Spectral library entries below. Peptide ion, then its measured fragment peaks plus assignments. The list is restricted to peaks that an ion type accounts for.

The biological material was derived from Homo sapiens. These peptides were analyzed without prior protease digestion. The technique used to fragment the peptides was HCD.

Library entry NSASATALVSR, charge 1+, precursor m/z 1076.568
175.119 <40> (y1+)
202.083 <6> (b2+)
245.124 <9> (a3+)
262.150 <8> (y2+)
273.120 <7> (b3+)
286.177 <6> (internal TAL)
331.160 <6> (internal ASAT)
360.154 <6> (b4+)
361.219 <6> (y3+)
413.179 <9> (b5-H2O+)
474.302 <7> (y4+)
514.225 <11> (b6-H2O+)
532.234 <10> (b6+)
545.341 <9> (y5+)
585.263 <27> (b7-H2O+)
586.246 <9> (b7-NH3+)
603.272 <15> (b7+)
698.345 <12> (b8-H2O+)
699.331 <11> (b8-NH3+)
716.358 <19> (b8+)
797.420 <7> (b9-H2O+)
815.427 <8> (b9+)
1058.561 <97> (prec-H2O+)
1059.541 <100> (prec-NH3+)
Est. probability: 99%

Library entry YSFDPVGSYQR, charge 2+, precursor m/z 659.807
120.081 <20> (immonium F)
136.076 <33> (immonium Y)
169.134 <5> (internal PV-CO)
175.119 <3> (y1+)
197.129 <4> (internal PV)
207.113 <3> (internal SF-CO)
223.108 <21> (a2+)
233.092 <4> (b2-H2O+)
235.108 <4> (internal SF)
251.103 <20> (b2+)
263.103 <4> (internal FD)
312.157 <2> (internal DPV)
350.136 <8> (internal SFD)
380.163 <5> (b3-H2O+)
403.711 <22> (y7++)
461.223 <3> (y8++)
466.241 <3> (y3+)
513.198 <7> (b4+)
553.276 <3> (y4+)
610.294 <25> (y5+)
709.364 <8> (y6+)
788.398 <2> (y7-H2O+)
806.416 <100> (y7+)
921.442 <23> (y8+)
1068.507 <16> (y9+)
1155.551 <11> (y10+)
Est. probability: 99%